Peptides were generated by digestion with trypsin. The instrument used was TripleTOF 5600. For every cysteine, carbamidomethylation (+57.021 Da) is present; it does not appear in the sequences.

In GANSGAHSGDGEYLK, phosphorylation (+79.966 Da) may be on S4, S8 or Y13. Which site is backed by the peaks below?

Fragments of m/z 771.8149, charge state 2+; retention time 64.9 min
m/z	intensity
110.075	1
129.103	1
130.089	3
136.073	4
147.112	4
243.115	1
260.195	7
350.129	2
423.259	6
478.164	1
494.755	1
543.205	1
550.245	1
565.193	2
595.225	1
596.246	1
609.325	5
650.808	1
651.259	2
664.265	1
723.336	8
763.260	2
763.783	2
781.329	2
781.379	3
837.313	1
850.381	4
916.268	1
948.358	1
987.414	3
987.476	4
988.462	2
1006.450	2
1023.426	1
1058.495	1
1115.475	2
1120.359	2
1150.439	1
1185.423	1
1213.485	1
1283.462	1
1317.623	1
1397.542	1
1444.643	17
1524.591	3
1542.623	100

The assignment to S8 agrees with y8 at 948.358 and y11 at 1213.485, while the assignment to S4 does not. The site that agrees with y3 at 423.259, y5 at 609.325 and y7 at 781.379 is S8 and not Y13. Modified at S8: GANSGAHS[+79.9663]GDGEYLK.

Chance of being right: 99%
Fragment assignments: 129.103 y1-H2O; 130.089 y1-NH3; 136.073 imm Y; 147.112 y1; 260.195 y2; 423.259 y3; 609.325 y5; 781.379 y7; 850.381 y8-H3PO4; 948.358 y8; 1058.495 y10-H3PO4; 1120.359 b12; 1213.485 y11; 1397.542 y13-NH3; 1542.623 precursor